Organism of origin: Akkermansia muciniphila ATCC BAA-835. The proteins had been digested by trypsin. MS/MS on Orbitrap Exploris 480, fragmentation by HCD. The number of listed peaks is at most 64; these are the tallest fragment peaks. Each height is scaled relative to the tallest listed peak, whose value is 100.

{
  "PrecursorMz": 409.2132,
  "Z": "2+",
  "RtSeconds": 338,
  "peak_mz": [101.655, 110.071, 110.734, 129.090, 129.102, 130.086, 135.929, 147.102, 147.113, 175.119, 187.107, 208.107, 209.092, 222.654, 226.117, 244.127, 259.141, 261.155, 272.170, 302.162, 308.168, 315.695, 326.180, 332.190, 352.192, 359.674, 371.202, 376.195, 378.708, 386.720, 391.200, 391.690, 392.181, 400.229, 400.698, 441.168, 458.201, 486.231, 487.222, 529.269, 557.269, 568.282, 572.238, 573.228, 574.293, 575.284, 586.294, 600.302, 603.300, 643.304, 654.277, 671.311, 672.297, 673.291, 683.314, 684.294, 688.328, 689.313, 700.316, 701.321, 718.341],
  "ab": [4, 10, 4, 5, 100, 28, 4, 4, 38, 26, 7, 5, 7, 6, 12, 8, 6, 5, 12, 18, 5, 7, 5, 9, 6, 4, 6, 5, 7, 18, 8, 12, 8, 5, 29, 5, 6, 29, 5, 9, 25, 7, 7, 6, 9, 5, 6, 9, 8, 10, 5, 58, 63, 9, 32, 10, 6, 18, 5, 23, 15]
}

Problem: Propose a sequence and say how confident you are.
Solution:
* VDRDANK	0.99

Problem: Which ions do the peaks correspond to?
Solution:
- 129.102: y1-H2O+
- 130.086: y1-NH3+
- 147.113: y1+
- 187.107: a2+
- 244.127: y2-NH3+
- 261.155: y2+
- 302.162: y5++
- 332.190: y3+
- 359.674: y6++
- 371.202: b3+
- 400.698: parent-NH3++
- 458.201: internal DRDA
- 486.231: b4+
- 529.269: a5+
- 557.269: b5+
- 586.294: y5-NH3+
- 654.277: b6-NH3+
- 671.311: b6+
- 701.321: y6-NH3+
- 718.341: y6+

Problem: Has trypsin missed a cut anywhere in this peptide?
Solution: The count is 1, after R3.

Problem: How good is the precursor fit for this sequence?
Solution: The computed m/z is 409.2118; the error is therefore +3.5 ppm.